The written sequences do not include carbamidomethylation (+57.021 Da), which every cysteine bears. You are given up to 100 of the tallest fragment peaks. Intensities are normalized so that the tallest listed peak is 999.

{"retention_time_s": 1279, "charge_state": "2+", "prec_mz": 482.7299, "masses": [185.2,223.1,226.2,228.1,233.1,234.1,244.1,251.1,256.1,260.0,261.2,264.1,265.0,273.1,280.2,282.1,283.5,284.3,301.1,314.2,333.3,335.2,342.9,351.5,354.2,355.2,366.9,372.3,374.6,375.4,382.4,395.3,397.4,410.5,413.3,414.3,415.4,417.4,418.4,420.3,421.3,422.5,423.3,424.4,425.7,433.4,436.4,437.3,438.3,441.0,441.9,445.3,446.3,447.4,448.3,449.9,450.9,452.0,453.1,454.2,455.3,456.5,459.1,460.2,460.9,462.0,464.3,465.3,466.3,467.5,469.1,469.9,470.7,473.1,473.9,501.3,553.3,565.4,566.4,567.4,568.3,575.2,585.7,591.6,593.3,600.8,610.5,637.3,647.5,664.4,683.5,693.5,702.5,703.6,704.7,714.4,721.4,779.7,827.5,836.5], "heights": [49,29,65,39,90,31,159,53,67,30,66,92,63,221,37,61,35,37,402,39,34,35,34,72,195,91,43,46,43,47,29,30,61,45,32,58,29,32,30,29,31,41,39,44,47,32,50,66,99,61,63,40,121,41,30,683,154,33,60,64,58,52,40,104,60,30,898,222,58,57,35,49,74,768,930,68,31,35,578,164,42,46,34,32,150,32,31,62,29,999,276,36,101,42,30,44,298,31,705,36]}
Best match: HYYEQPK - confident, 99%
Formula: C45H61N11O13 | Mass error: +0.2 ppm | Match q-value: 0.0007 | Source protein: Coproporphyrin III ferrochelatase (cpfC, P64124) | Residues whose order the peaks leave open: P6-K7
Ion assignments:
* 664.4 = y5
* 473.9 = p-H2O++
* 464.3 = b3
* 827.5 = y6
* 301.1 = b2
* 721.4 = b5
* 465.3 = b3 13C
* 273.1 = a2
* 354.2 = y3-H2O
* 244.1 = y2
* 593.3 = b4
* 446.3 = b3-H2O
* 501.3 = y4
* 226.2 = y2-H2O
* 372.3 = y3
* 447.4 = b3-H2O 13C

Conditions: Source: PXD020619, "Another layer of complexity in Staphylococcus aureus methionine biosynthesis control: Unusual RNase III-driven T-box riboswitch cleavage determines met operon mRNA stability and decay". The sample analysed here came from Staphylococcus aureus subsp. aureus str. Newman. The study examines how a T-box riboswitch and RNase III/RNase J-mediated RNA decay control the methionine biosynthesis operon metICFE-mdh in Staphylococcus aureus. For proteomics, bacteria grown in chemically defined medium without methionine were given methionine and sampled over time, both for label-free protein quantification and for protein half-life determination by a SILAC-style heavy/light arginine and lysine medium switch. Protein cleavage by trypsin. Method used for fragmentation: CID. Fragment m/z values are accurate only to about 0.5.